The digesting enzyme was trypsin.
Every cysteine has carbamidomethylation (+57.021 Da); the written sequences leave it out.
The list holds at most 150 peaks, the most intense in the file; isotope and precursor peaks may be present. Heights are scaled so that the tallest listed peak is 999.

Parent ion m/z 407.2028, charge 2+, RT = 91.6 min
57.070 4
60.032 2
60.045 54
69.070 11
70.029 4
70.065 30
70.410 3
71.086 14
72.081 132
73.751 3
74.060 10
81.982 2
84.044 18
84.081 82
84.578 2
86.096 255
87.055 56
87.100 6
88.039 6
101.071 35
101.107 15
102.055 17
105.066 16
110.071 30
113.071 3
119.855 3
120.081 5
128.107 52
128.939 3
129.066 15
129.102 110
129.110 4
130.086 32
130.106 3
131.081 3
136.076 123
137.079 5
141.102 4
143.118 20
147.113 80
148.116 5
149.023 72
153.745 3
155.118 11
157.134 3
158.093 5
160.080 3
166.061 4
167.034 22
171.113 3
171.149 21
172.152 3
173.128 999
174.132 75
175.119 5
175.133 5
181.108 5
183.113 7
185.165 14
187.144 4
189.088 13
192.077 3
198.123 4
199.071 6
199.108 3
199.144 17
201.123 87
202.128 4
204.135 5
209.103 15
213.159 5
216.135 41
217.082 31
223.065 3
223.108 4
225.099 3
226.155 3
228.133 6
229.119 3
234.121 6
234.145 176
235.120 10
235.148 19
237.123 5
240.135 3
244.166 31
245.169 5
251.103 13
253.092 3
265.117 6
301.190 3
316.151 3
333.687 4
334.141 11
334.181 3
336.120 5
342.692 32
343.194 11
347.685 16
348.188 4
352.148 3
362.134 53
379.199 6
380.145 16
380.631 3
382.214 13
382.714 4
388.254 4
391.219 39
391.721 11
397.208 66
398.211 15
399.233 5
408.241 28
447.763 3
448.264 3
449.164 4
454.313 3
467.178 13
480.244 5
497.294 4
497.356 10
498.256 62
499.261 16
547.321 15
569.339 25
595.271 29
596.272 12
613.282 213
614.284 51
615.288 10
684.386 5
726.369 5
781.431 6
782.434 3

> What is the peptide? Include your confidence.
  SIDTYSK (prob. 99%)

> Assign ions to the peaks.
60.045 [a1]; 74.060 [immonium T]; 84.081 [immonium K-NH3]; 86.096 [immonium L/I]; 87.100 [immonium L/I isotope]; 88.039 [immonium D]; 101.107 [immonium K]; 129.102 [y1-H2O]; 130.086 [y1-NH3]; 130.106 [y1-H2O isotope]; 136.076 [immonium Y]; 137.079 [immonium Y isotope]; 147.113 [y1]; 148.116 [y1 isotope]; 173.128 [a2]; 174.132 [a2 isotope]; 183.113 [b2-H2O]; 189.088 [int(DT-CO)]; 199.071 [int(DT-H2O)]; 201.123 [b2]; 202.128 [b2 isotope]; 216.135 [y2-H2O]; 217.082 [int(DT)]; 223.108 [int(YS-CO)]; 229.119 [int(ID)]; 234.145 [y2]; 235.148 [y2 isotope]; 237.123 [int(TY-CO)]; 251.103 [int(YS)]; 265.117 [int(TY)]; 316.151 [b3]; 334.141 [int(TYS-H2O)]; 352.148 [int(TYS)]; 362.134 [int(DTY-H2O)]; 379.199 [y3-H2O]; 380.145 [int(DTY)]; 397.208 [y3]; 398.211 [y3 isotope]; 467.178 [int(DTYS)]; 480.244 [y4-H2O]; 498.256 [y4]; 499.261 [y4 isotope]; 595.271 [y5-H2O]; 596.272 [y5-H2O isotope]; 613.282 [y5]; 614.284 [y5 isotope]; 615.288 [y5 2nd isotope]; 726.369 [y6]

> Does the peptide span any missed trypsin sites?
No, none.

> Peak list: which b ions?
b2 and b3.

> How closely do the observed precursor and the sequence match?
The expected m/z is 407.2031, making the error -0.7 ppm.

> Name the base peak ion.
Identity of m/z 173.128: a2 - the first 2 residues (SI), charge 1+, minus CO.